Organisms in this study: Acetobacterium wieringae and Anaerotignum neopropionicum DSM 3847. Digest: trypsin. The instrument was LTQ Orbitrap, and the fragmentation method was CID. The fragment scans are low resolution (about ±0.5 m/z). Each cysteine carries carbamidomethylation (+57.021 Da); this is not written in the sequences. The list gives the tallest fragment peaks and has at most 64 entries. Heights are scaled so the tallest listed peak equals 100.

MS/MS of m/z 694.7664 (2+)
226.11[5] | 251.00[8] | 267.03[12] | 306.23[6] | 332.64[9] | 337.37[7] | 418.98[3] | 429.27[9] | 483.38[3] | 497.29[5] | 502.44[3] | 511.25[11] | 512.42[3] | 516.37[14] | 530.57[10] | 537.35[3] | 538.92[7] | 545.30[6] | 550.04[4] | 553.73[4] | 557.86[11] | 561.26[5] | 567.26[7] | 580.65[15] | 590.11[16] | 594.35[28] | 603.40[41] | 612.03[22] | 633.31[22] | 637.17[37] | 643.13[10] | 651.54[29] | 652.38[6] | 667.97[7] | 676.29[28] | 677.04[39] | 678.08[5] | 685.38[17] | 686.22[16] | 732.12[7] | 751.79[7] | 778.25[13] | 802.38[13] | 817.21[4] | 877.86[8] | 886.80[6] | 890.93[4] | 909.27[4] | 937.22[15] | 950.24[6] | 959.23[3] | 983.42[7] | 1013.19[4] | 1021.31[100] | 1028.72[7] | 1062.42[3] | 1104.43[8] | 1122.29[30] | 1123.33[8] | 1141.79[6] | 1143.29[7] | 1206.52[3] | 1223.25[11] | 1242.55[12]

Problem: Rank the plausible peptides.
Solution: {"DYCGDHCITTF": "fairly high"}

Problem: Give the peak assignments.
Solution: {"267.03": "y2+", "778.25": "y6+", "950.24": "y8+", "637.17": "y10++", "1021.31": "b8+", "511.25": "b8++", "1122.29": "b9+", "1223.25": "b10+", "1104.43": "b9-H2O+", "251.00": "a2+", "1123.33": "b9+ iso1"}

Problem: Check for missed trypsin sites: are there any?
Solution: None.

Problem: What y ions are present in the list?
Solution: y2, y6, y8 and y10.